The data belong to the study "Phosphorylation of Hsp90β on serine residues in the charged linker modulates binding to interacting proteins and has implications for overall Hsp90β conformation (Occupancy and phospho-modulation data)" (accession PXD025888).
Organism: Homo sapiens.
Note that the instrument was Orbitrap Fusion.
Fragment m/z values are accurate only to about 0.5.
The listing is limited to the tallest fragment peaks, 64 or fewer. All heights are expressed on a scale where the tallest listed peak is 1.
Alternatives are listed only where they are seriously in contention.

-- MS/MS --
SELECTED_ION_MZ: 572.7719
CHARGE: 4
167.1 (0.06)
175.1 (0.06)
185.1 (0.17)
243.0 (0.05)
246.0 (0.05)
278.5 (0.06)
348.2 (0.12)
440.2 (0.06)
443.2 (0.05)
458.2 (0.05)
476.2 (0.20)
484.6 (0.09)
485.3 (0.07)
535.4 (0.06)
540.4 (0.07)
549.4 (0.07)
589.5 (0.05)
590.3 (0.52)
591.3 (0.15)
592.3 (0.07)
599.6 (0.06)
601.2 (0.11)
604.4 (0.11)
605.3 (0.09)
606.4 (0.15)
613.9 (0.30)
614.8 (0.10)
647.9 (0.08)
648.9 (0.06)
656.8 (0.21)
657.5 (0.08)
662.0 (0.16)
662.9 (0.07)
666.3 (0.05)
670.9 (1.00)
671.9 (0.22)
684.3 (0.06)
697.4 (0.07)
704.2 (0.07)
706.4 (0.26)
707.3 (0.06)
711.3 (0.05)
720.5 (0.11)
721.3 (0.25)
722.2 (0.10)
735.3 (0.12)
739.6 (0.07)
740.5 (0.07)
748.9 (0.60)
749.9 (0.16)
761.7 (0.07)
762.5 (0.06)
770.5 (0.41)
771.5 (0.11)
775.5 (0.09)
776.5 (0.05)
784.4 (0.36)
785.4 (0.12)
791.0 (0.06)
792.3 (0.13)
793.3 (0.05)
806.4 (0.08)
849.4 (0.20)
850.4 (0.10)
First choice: EFR[+10.0083]PFR[+10.0083]DEENVGAMNQYR[+10.0083] (very high)
PTMs: a heavy SILAC label on R3, a heavy SILAC label on R6 and a heavy SILAC label on R18
Error: +0.1 ppm
Intensity explained: 55%
Bonds covered: 11 of 17
Residues the ladder does not order: E1-R3, P4-E8
Assignments:
- 185.1: y1
- 348.2: y2
- 476.2: y3
- 590.3: y4
- 721.3: y5
- 792.3: y6
- 849.4: y7
- 443.2: b3
- 549.4: b8++
- 613.9: b9++
- 670.9: b10++
- 748.9: b12++
- 784.4: b13++
- 647.9: b16+++
- 167.1: y1-H2O
- 458.2: y3-H2O
- 662.0: b10-H2O++
- 720.5: b11++ or y17+++
- 591.3: y4 M+1
- 722.2: y5 M+1
- 793.3: y6 M+1
- 850.4: y7 M+1